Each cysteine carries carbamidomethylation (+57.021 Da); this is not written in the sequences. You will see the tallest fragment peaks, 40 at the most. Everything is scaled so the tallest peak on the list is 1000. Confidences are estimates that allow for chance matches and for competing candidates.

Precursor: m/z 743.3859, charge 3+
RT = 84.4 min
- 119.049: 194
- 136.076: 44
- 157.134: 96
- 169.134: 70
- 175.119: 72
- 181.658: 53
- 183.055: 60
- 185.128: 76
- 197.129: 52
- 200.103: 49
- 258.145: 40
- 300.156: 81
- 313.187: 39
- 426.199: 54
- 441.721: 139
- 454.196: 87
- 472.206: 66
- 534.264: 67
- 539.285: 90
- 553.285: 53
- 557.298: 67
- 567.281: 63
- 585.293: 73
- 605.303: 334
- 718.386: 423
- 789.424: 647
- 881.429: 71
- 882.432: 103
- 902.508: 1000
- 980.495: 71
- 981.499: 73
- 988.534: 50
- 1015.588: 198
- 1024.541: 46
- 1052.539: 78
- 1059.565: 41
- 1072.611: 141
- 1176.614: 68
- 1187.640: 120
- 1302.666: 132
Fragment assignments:
881.429  y(8)
980.495  y(9)
1176.614  y(11)
539.285  b(5)
882.432  b(8)
441.721  b(8)++
981.499  b(9)
1052.539  b(10)
1024.541  a(10)
136.076  immonium Y
Possible peptides:
1. PGRVEIDDVAPVVSCGVYPAK, very likely
Modified residues: only the fixed ones; Chemical formula: C98H158N26O31S; Calculated monoisotopic mass: 2227.1307 Da; Precursor mass error: +2.3 ppm; Share of listed intensity explained: 15%; Bond coverage: 6 of 20; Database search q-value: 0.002; From protein: Alpha-1,4-glucan:maltose-1-phosphate maltosyltransferase (glgE, P9WQ17); Residues: 15-35; Protein's organism: Mycobacterium tuberculosis; Measured neutral mass: 2227.136 Da; Peptide ends: one end was not made by the enzyme; Order not fixed by the main ion series: P1-E5, I6-D8, P11-V12, S14-K21

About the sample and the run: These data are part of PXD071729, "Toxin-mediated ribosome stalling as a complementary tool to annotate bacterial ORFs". Species sampled: Mycobacterium tuberculosis H37Rv. The proteins underwent trypsin digestion. The instrument in this experiment was Orbitrap Eclipse.